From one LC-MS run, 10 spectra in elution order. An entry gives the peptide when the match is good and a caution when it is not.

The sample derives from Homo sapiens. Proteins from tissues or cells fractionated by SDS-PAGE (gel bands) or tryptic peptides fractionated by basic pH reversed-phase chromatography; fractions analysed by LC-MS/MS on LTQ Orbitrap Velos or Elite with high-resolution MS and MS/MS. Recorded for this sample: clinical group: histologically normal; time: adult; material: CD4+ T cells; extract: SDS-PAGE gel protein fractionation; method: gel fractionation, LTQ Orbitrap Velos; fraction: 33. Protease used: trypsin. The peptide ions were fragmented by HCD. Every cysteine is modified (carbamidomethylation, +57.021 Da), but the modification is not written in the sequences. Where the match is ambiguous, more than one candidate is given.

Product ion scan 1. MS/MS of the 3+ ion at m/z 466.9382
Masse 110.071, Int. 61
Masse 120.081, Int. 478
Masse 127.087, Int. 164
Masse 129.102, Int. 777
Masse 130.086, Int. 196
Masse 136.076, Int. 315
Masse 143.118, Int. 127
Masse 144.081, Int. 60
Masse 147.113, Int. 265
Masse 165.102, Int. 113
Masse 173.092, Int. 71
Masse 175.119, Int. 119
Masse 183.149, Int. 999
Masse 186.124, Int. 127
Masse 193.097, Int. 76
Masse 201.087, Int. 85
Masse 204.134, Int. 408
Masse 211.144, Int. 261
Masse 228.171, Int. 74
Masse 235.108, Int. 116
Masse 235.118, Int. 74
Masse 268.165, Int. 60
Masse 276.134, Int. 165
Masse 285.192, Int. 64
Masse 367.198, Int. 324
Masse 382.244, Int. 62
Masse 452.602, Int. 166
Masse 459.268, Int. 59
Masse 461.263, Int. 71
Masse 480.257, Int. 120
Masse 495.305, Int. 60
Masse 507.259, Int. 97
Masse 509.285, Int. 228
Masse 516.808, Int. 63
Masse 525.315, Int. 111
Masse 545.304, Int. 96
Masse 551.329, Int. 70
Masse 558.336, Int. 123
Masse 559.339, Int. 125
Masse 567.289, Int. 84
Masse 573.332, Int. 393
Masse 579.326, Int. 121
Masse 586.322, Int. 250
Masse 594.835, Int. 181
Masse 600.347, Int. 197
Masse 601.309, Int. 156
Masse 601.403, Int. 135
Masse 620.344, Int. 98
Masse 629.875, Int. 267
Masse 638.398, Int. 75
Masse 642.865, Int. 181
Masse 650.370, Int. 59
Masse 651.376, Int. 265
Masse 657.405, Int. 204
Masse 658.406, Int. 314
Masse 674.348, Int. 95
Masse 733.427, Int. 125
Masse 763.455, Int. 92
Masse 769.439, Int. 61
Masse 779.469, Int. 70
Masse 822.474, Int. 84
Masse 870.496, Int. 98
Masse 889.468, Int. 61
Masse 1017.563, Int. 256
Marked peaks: 110.071 -> immonium H | 120.081 -> immonium F | 129.102 -> y1-H2O | 130.086 -> y1-NH3 | 136.076 -> immonium Y | 147.113 -> y1 | 186.124 -> y2-H2O | 204.134 -> y2 | 367.198 -> y3 | 382.244 -> b3 | 461.263 -> precursor-NH3+++ | 509.285 -> y8++ | 516.808 -> b8++ | 573.332 -> y9++ | 601.309 -> y5 | 629.875 -> y10++ | 870.496 -> y7 | 1017.563 -> y8
Top hit: [+43.0058]-PLKFLRPHYGK
Assignment confidence: almost certain, 98%
Alternative assignments: none

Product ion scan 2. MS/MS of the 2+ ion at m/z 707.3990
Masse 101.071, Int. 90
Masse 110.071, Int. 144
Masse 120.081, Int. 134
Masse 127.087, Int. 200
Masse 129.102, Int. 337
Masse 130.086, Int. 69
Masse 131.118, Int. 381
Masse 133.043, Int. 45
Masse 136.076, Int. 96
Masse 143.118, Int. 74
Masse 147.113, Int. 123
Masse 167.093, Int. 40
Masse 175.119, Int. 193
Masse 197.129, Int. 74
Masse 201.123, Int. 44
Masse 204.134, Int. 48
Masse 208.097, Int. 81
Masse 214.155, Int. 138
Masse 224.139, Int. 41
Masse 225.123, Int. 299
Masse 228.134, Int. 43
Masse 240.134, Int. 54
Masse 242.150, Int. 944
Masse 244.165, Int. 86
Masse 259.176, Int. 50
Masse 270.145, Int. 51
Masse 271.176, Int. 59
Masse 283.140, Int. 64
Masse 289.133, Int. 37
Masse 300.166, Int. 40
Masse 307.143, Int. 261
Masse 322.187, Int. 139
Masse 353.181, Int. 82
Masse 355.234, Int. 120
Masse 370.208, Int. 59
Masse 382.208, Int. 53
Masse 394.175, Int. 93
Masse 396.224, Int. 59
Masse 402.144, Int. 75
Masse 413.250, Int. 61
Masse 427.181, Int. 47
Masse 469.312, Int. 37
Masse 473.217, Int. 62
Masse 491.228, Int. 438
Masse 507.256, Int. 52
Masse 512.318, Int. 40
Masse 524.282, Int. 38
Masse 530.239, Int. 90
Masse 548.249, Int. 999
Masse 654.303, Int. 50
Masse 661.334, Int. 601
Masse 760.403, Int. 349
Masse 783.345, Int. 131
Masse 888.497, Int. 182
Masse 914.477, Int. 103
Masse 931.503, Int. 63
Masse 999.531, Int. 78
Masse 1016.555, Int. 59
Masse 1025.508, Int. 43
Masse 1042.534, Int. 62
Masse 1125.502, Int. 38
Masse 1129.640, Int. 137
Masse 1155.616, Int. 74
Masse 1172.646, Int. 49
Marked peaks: 101.071 -> immonium Q | 129.102 -> y1-H2O | 130.086 -> y1-NH3 | 133.043 -> immonium C(cam) | 147.113 -> y1 | 214.155 -> a2 | 224.139 -> b2-H2O | 225.123 -> b2-NH3 | 242.150 -> b2 | 271.176 -> internal-K[+43.0058]V | 289.133 -> y2-H2O | 300.166 -> internal-QK[+43.0058] | 307.143 -> y2 | 355.234 -> b3 | 370.208 -> internal-QLQ | 394.175 -> y3 | 402.144 -> internal-GPSC | 413.250 -> internal-LQK[+43.0058] | 473.217 -> y4-H2O | 491.228 -> y4 | 512.318 -> internal-LQK[+43.0058]V | 530.239 -> y5-H2O | 548.249 -> y5 | 661.334 -> y6 | 760.403 -> y7 | 914.477 -> y8-NH3 | 931.503 -> y8 | 1042.534 -> y9-NH3 | 1155.616 -> y10-NH3 | 1172.646 -> y10
Top hit: IQLQK[+43.0058]VLGPSCK
Assignment confidence: almost certain, 98%
Alternative assignments: none

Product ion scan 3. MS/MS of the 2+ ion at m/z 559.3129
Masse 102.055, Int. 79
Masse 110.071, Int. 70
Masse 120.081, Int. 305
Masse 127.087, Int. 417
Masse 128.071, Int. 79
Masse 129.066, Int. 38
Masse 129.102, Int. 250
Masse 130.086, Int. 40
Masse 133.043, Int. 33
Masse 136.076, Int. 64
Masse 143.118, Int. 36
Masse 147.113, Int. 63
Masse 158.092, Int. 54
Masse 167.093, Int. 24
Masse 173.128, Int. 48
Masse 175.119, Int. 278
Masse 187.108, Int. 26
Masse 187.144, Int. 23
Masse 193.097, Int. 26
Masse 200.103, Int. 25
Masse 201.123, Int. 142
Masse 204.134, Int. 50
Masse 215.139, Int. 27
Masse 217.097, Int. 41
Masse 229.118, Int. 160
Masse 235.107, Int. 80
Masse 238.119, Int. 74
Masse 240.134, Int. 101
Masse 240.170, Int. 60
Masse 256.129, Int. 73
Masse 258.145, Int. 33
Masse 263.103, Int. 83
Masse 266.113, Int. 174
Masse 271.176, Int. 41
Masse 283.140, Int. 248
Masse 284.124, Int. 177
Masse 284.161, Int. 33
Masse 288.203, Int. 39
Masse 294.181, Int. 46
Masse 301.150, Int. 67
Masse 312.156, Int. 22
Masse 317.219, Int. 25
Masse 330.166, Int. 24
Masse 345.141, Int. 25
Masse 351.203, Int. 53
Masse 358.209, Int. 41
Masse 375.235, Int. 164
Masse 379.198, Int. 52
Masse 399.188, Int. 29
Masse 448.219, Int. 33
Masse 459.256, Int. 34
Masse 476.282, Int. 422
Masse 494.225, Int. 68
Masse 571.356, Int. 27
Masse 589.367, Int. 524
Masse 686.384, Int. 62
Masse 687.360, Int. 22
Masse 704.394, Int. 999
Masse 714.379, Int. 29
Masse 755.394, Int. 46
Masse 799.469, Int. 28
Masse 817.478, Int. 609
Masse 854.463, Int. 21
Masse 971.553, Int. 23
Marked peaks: 102.055 -> immonium E | 158.092 -> y1-NH3 | 173.128 -> internal-SL-CO | 175.119 -> y1 | 187.144 -> internal-LT-CO | 201.123 -> internal-SL | 215.139 -> internal-LT | 229.118 -> internal-ID | 256.129 -> b4-H2O++ | 271.176 -> y2-NH3 | 283.140 -> b2-H2O | 284.124 -> b2-NH3 | 288.203 -> y2 | 301.150 -> b2 | 312.156 -> internal-DLT-H2O | 330.166 -> internal-DLT | 358.209 -> y3-NH3 | 375.235 -> y3 | 459.256 -> y4-NH3 | 476.282 -> y4 | 571.356 -> y5-H2O | 589.367 -> y5 | 686.384 -> y6-H2O | 687.360 -> y6-NH3 | 704.394 -> y6 | 799.469 -> y7-H2O | 817.478 -> y7
Top hit: [+43.0058]-EKIDLTSLR
Assignment confidence: almost certain, 98%
Alternative assignments: none

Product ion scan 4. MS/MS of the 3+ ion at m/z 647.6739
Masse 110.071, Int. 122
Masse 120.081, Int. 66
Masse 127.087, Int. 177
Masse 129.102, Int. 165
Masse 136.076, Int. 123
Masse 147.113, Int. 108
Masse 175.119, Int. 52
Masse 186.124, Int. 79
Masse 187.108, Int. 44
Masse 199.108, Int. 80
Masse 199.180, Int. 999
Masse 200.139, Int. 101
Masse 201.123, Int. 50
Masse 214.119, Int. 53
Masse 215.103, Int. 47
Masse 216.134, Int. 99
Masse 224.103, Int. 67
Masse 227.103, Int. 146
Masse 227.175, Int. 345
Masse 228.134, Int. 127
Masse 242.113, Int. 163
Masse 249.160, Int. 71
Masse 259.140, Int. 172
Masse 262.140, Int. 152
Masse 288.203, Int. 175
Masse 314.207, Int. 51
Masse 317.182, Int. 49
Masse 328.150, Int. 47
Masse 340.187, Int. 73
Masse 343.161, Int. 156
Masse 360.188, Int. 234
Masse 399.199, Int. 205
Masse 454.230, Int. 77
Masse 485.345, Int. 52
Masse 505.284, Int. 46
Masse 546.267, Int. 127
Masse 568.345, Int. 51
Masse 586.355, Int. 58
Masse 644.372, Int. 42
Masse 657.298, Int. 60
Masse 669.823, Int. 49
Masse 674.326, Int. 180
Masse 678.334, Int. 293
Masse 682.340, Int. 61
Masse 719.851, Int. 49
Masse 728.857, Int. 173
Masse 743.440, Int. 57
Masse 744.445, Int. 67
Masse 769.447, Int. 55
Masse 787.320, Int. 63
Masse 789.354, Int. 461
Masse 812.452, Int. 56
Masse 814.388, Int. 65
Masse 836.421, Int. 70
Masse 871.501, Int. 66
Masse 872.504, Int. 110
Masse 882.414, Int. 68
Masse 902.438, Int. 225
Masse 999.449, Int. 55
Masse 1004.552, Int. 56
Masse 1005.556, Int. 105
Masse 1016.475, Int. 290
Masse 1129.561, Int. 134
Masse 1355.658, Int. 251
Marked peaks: 110.071 -> immonium H | 120.081 -> immonium F | 129.102 -> a1 | 147.113 -> y1 | 199.108 -> internal-TP | 200.139 -> internal-LN-CO | 201.123 -> internal-LS | 216.134 -> internal-SK | 227.103 -> internal-PE | 228.134 -> internal-LN | 262.140 -> y2 | 317.182 -> internal-SKT | 328.150 -> internal-TPE | 340.187 -> internal-PEL | 343.161 -> internal-NLD | 399.199 -> y3 | 454.230 -> internal-PELN | 546.267 -> y4 | 568.345 -> b5-H2O | 586.355 -> b5 | 657.298 -> y5-NH3 | 669.823 -> y11-NH3++ | 674.326 -> y5 | 678.334 -> y11++ | 682.340 -> internal-PELNLD | 719.851 -> y12-H2O++ | 728.857 -> y12++ | 789.354 -> y6 | 812.452 -> b7 | 836.421 -> y14++ | 902.438 -> y7 | 999.449 -> y8-NH3 | 1016.475 -> y8 | 1129.561 -> y9 | 1355.658 -> y11
Top hit: [+43.0058]-LLSKTPELNLDQFHDK
Assignment confidence: almost certain, 99%
Alternative assignments: none

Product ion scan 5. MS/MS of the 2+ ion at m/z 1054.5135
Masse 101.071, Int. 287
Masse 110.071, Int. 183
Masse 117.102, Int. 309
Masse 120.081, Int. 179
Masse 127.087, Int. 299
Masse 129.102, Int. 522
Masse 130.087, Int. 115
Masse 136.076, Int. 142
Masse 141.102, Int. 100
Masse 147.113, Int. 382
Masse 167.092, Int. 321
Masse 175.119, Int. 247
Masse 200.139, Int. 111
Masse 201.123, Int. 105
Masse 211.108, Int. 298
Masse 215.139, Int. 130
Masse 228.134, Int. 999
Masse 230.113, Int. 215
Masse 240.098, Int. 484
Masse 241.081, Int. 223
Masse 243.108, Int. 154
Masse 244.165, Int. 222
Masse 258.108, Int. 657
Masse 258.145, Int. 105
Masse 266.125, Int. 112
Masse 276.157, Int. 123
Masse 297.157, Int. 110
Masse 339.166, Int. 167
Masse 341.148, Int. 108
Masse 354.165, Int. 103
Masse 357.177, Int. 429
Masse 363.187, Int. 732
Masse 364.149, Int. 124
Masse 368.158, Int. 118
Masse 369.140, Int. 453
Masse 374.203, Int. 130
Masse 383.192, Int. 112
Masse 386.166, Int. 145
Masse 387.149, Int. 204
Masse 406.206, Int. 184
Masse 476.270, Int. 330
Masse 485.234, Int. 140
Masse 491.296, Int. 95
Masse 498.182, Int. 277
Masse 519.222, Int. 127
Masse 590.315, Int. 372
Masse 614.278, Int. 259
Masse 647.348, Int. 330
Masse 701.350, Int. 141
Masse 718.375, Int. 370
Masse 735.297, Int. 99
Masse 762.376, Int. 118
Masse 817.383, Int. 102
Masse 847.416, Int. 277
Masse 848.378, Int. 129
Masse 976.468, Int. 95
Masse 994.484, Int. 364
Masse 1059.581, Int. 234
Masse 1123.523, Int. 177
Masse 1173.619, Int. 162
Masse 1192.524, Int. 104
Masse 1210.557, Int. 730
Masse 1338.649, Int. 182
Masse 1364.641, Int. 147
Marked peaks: 101.071 -> immonium Q | 120.081 -> immonium F | 129.102 -> y1-H2O | 130.087 -> y1-NH3 | 147.113 -> y1 | 200.139 -> a2 | 201.123 -> internal-LS | 211.108 -> b2-NH3 | 228.134 -> b2 | 230.113 -> internal-QE-CO | 240.098 -> internal-QE-H2O | 243.108 -> internal-QN | 258.108 -> internal-QE | 258.145 -> y2-H2O | 276.157 -> y2 | 339.166 -> b3-H2O | 357.177 -> b3 | 363.187 -> y3 | 364.149 -> internal-SEF | 368.158 -> internal-QEQ-H2O | 369.140 -> internal-EQE-H2O | 386.166 -> internal-QEQ | 387.149 -> internal-EQE | 476.270 -> y4 | 485.234 -> b4 | 519.222 -> internal-FEQN | 590.315 -> y5 | 614.278 -> b5 | 701.350 -> y6-NH3 | 718.375 -> y6 | 847.416 -> y7 | 976.468 -> y8-H2O | 994.484 -> y8 | 1123.523 -> y9 | 1210.557 -> y10 | 1364.641 -> y11-NH3
Top hit: VQEQELK[+43.0058]SEFEQNLSEK
Assignment confidence: almost certain, 99%
Alternative assignments: none

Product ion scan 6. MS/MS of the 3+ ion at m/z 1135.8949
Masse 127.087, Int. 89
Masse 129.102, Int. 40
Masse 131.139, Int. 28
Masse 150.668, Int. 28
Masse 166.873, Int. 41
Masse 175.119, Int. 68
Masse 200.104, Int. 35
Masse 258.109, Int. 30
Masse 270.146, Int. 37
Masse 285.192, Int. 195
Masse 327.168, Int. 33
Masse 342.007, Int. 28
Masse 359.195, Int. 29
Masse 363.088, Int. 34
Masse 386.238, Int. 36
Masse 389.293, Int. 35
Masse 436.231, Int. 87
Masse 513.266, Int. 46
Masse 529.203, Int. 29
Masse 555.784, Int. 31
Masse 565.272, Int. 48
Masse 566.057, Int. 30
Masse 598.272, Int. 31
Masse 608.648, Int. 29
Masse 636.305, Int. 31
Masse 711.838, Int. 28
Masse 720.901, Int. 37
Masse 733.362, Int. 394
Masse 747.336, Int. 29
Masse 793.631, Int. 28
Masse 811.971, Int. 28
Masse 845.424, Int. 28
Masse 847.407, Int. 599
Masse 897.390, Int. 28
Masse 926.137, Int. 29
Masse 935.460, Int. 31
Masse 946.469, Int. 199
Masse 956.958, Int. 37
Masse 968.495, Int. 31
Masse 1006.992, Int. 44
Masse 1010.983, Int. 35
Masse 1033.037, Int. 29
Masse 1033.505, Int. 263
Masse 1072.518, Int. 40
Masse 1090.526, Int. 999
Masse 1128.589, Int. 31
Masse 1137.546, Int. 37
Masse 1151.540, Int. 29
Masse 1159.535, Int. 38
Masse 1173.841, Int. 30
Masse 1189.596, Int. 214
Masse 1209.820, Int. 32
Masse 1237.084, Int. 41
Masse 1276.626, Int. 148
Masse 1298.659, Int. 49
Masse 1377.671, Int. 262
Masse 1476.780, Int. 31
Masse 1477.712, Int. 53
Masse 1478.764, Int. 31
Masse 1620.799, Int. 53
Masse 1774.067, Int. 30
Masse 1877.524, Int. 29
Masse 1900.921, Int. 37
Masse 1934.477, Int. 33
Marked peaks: 129.102 -> a1 | 175.119 -> y1 | 258.109 -> internal-EQ | 285.192 -> b2 | 359.195 -> internal-KTE | 386.238 -> b3 | 436.231 -> y3 | 565.272 -> y4 | 636.305 -> y5 | 733.362 -> y6 | 847.407 -> y7 | 946.469 -> y8 | 956.958 -> b19-NH3++ | 1033.505 -> y9 | 1072.518 -> y10-H2O | 1090.526 -> y10 | 1189.596 -> y11 | 1276.626 -> y12 | 1298.659 -> b12 | 1377.671 -> y13 | 1620.799 -> y16
Top hit: [+43.0058]-LKTEQGGAHFSVSSLAEGSVTSVGSVNPAENFR
Assignment confidence: more likely than not, 80%
Alternative assignments: LK[+43.0058]TEQGGAHFSVSSLAEGSVTSVGSVNPAENFR, less likely, 20%

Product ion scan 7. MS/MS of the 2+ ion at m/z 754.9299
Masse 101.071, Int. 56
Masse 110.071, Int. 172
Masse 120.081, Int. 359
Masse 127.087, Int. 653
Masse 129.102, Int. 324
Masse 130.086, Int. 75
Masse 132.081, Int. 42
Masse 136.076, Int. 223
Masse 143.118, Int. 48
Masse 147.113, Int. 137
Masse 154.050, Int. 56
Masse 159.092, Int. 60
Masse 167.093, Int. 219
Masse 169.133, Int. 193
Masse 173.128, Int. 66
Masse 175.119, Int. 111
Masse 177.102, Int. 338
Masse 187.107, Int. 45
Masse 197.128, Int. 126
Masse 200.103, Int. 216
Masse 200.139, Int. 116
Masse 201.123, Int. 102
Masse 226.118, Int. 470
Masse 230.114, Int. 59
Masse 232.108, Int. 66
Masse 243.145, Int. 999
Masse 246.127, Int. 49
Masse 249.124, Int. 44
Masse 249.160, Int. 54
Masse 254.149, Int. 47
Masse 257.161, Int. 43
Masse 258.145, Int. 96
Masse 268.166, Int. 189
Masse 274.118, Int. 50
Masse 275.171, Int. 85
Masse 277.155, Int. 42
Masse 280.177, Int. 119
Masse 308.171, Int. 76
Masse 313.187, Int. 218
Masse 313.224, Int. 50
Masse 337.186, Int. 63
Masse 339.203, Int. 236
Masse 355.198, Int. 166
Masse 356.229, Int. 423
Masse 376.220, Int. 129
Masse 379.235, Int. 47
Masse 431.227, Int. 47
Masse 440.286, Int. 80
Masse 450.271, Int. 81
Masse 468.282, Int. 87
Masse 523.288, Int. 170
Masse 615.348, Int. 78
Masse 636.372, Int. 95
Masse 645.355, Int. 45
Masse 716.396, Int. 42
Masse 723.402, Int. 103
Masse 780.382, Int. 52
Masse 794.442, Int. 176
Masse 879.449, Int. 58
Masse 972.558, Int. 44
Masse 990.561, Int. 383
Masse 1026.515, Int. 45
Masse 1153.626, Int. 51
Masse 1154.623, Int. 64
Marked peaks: 101.071 -> immonium Q | 120.081 -> immonium F | 129.102 -> y1-H2O | 130.086 -> y1-NH3 | 136.076 -> immonium Y | 147.113 -> y1 | 169.133 -> internal-PV-CO | 173.128 -> internal-SL-CO | 197.128 -> internal-PV | 201.123 -> internal-SL | 226.118 -> b2-NH3 | 230.114 -> internal-TQ | 243.145 -> b2 | 249.124 -> internal-FT | 249.160 -> internal-LY-CO | 257.161 -> y2-H2O | 258.145 -> y2-NH3 | 268.166 -> internal-PVA | 275.171 -> y2 | 277.155 -> internal-LY | 339.203 -> b3-NH3 | 355.198 -> internal-PVAS | 356.229 -> b3 | 376.220 -> y3 | 431.227 -> internal-YPVA | 468.282 -> internal-PVASL | 523.288 -> y4 | 615.348 -> internal-PVASLF | 636.372 -> y5 | 723.402 -> y6 | 794.442 -> y7 | 972.558 -> y9-H2O | 990.561 -> y9 | 1153.626 -> y10 | 1154.623 -> y10 isotope
Top hit: [+43.0058]-AKLYPVASLFTQK
Assignment confidence: almost certain, 99%
Alternative assignments: none

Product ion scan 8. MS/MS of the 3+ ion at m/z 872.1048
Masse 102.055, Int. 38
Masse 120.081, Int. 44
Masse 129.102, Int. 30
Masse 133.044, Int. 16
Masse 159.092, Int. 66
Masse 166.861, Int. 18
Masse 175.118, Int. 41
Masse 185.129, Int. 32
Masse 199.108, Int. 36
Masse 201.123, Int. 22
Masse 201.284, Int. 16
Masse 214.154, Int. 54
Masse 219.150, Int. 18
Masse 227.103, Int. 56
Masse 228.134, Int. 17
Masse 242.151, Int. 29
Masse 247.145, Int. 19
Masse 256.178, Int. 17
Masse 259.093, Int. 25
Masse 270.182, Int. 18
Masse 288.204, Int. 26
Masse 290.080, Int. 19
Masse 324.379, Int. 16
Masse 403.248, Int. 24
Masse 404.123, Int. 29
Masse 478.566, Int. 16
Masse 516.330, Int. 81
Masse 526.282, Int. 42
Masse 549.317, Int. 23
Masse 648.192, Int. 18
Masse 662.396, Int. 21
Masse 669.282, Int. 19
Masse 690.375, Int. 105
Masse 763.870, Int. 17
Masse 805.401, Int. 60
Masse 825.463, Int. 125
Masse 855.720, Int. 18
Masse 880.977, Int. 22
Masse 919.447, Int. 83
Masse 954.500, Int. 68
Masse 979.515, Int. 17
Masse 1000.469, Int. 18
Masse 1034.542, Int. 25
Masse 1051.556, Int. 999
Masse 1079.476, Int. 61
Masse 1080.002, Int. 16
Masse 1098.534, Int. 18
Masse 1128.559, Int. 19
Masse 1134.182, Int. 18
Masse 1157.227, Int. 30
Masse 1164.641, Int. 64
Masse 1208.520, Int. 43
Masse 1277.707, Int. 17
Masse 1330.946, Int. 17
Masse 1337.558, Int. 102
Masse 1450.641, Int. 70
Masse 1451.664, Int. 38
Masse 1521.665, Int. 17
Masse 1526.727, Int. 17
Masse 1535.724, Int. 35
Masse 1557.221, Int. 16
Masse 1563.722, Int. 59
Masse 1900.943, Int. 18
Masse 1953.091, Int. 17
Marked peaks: 102.055 -> immonium E | 120.081 -> immonium F | 133.044 -> immonium C(cam) | 175.118 -> y1 | 199.108 -> internal-PE-CO | 219.150 -> internal-VF-CO | 227.103 -> internal-PE | 228.134 -> internal-LN | 247.145 -> internal-VF | 259.093 -> internal-EE | 288.204 -> y2 | 290.080 -> internal-CE | 404.123 -> internal-NCE | 526.282 -> y8++ | 549.317 -> y4 | 662.396 -> y5 | 669.282 -> b10++ | 690.375 -> b5 | 805.401 -> b6 | 825.463 -> y6 | 919.447 -> b7 | 954.500 -> y7 | 1034.542 -> y8-NH3 | 1051.556 -> y8 | 1079.476 -> b8 | 1164.641 -> y9 | 1208.520 -> b9 | 1277.707 -> y10 | 1337.558 -> b10 | 1450.641 -> b11 | 1535.724 -> a12 | 1563.722 -> b12
Top hit: [+43.0058]-RVFIMDNCEELIPEYLNFIR
Assignment confidence: almost certain, 99%
Alternative assignments: none

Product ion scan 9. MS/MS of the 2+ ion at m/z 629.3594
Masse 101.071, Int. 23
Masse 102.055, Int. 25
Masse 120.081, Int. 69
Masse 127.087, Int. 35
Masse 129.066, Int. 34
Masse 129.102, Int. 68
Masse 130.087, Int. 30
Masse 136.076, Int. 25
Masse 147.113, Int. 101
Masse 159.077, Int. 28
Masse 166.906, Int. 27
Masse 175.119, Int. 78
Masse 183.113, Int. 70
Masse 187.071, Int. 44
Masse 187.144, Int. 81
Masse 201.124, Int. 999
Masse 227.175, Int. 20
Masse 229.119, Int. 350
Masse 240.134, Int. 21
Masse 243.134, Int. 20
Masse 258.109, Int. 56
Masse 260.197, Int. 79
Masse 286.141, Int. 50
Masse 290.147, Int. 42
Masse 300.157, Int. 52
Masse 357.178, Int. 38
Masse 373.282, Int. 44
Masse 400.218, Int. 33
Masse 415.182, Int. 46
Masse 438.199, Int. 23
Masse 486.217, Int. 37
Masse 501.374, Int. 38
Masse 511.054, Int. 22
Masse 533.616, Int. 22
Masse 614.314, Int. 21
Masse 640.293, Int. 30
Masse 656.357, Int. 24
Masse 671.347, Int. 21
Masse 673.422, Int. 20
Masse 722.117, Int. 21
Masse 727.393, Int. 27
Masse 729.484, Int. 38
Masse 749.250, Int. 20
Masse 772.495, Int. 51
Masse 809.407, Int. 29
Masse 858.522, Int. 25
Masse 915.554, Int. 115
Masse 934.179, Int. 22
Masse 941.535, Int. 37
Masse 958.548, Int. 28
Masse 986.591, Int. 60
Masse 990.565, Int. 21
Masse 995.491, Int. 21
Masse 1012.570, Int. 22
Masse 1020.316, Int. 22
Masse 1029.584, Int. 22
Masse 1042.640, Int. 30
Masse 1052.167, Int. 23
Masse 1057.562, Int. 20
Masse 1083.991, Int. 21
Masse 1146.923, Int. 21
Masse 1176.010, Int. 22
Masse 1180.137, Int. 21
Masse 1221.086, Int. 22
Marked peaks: 101.071 -> internal-AG-CO | 102.055 -> immonium E | 129.066 -> internal-AG | 129.102 -> y1-H2O | 130.087 -> y1-NH3 | 147.113 -> y1 | 159.077 -> internal-GE-CO | 187.071 -> internal-GE | 201.124 -> a2 | 227.175 -> internal-LL | 229.119 -> b2 | 258.109 -> internal-AGE | 260.197 -> y2 | 286.141 -> internal-GEV | 300.157 -> b3 | 357.178 -> b4 | 373.282 -> y3 | 400.218 -> internal-VEK[+43.0058] | 415.182 -> internal-GEVE | 486.217 -> b5 | 673.422 -> y5 | 772.495 -> y6 | 941.535 -> y8-NH3 | 958.548 -> y8 | 1012.570 -> y9-NH3 | 1029.584 -> y9
Top hit: DLAGEVEK[+43.0058]LLK
Assignment confidence: almost certain, 98%
Alternative assignments: none

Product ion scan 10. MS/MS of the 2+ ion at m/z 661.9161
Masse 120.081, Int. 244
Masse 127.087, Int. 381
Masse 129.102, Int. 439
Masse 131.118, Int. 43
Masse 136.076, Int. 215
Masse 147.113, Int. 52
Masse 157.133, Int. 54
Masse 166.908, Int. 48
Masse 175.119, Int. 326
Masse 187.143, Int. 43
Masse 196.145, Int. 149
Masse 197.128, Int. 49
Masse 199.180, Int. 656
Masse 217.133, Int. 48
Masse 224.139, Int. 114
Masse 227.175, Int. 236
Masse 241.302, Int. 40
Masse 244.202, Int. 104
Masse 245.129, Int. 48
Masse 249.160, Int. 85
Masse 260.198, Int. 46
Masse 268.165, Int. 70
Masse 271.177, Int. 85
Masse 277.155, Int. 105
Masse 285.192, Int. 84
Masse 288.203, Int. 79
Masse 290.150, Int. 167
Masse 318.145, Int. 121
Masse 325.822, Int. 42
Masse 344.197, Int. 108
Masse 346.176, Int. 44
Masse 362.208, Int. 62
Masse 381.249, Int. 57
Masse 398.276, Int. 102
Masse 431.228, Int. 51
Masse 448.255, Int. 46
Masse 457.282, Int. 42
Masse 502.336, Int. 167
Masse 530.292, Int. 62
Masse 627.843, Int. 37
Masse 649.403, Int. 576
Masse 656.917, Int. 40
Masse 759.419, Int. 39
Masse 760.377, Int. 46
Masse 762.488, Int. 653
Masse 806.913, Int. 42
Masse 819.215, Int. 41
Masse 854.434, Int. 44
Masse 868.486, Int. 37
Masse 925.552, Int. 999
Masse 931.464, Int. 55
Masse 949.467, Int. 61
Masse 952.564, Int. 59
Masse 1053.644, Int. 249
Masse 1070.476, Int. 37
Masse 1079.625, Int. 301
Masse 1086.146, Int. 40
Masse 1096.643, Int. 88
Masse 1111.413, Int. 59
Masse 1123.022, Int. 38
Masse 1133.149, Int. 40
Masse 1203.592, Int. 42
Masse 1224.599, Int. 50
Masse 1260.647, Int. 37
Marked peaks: 120.081 -> immonium F | 129.102 -> a1 | 136.076 -> immonium Y | 175.119 -> y1 | 199.180 -> internal-LI-CO | 227.175 -> internal-LI | 249.160 -> internal-YL-CO | 271.177 -> y2-NH3 | 277.155 -> internal-YL | 288.203 -> y2 | 344.197 -> internal-LFT-H2O | 362.208 -> internal-LFT | 381.249 -> b3-NH3 | 398.276 -> b3 | 502.336 -> y4 | 649.403 -> y5 | 762.488 -> y6 | 925.552 -> y7 | 1053.644 -> y8
Top hit: [+43.0058]-LLKYLFTLIR
Assignment confidence: more likely than not, 80%
Alternative assignments: LLK[+43.0058]YLFTLIR, less likely, 20%